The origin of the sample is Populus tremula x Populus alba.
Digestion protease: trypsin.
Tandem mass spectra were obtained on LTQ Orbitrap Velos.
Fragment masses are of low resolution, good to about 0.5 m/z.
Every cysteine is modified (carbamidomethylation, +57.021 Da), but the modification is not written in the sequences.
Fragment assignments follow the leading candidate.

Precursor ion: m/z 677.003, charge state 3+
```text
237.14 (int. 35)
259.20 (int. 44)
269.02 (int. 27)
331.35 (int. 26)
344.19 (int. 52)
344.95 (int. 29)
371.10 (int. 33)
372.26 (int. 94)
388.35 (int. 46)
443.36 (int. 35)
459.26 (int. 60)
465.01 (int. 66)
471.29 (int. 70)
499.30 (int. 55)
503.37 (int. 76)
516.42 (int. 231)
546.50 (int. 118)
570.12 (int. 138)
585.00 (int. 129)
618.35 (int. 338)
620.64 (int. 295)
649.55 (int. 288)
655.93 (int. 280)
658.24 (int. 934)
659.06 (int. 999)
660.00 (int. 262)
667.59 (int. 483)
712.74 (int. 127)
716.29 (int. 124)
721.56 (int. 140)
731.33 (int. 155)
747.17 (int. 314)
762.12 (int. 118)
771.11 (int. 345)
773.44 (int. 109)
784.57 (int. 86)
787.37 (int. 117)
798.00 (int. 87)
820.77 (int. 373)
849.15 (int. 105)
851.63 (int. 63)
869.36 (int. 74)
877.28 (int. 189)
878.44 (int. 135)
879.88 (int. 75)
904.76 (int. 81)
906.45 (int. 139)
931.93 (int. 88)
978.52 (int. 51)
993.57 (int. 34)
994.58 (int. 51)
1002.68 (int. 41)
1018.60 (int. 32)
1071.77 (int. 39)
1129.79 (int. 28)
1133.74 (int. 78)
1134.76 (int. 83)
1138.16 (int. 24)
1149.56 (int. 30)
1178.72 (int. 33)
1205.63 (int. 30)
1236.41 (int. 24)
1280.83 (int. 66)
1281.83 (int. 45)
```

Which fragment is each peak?
259.20: b2-H2O
372.26: b3-H2O
388.35: y4
471.29: b4-H2O
503.37: y5
585.00: y16+++
618.35: y6
649.55: b11++
721.56: y13++
731.33: y7
762.12: y14-H2O++
771.11: y14++
820.77: y15++
877.28: y16++
904.76: b16-H2O++
993.57: y9

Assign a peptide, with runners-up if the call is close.
EM[Oxidation]IVVHPDVDFLDDIAGK, probability 0.99